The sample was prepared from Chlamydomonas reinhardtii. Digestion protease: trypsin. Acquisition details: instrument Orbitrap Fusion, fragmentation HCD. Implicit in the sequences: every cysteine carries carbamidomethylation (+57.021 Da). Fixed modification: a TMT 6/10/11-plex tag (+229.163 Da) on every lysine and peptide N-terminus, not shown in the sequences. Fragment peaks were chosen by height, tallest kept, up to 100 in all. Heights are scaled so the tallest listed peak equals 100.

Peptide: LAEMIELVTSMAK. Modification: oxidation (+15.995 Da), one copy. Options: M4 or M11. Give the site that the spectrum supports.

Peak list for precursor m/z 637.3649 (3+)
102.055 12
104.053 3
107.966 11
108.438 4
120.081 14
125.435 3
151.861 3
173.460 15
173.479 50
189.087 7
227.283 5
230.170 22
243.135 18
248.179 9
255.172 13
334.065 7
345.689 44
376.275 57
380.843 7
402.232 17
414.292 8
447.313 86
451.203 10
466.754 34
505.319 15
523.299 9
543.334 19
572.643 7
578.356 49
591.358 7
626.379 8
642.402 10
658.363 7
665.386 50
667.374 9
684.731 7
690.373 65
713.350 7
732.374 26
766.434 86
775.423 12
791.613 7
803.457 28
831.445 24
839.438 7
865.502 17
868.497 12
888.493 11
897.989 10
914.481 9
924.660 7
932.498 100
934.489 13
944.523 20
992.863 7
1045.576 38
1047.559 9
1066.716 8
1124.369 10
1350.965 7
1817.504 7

Agreement with b_4 at 690.373, y_5 at 766.434 and b_6 at 932.498 is found for M4 but not for M11. Localized to M4: LAEM[Oxidation]IELVTSMAK.

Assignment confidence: 99%
Interpreted peaks: 102.055 is immonium E | 104.053 is immonium M | 189.087 is TS internal | 230.170 is intact tag | 243.135 is IE internal | 376.275 is y_1 | 414.292 is b_2 | 447.313 is y_2 | 543.334 is b_3 | 578.356 is y_3 | 665.386 is y_4 | 690.373 is b_4 | 766.434 is y_5 | 803.457 is b_5 | 865.502 is y_6 | 868.497 is b_6-CH4SO | 914.481 is b_6-H2O | 932.498 is b_6 | 1045.576 is b_7